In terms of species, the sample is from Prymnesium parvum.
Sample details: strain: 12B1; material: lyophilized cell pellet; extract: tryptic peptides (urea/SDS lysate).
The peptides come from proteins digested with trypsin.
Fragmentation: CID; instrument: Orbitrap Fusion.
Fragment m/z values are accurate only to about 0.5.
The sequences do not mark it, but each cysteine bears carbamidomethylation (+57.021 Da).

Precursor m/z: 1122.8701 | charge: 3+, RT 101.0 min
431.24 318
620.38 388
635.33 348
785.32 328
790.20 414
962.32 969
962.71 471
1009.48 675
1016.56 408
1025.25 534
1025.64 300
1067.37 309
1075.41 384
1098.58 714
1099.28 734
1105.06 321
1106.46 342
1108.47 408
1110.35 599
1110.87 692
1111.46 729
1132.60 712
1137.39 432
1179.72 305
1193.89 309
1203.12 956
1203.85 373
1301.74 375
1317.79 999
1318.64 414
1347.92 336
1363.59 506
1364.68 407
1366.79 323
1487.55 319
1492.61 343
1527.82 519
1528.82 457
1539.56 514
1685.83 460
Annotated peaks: 431.24 [y5+], 635.33 [y7+], 962.32 [y11+], 1075.41 [y12+], 1132.60 [y13+], 1179.72 [y26++], 1487.55 [y31++], 1009.48 [b9+], 1110.35 [b10+], 1363.59 [b13+], 1492.61 [b14+], 1025.25 [b20++], 1203.12 [b24++], 1366.79 [b28++], 1539.56 [b32++], 1364.68 [b13+ M+1]
Best match: TPGHPEFGWTPGVESTTGPLGQ[Deamidated]GIGNGVGM[Oxidation]AAAAK
How sure: leaning, 65%
Alternatives: something unlisted, doubtful, 35%
Precursor neutral mass: 3365.588 Da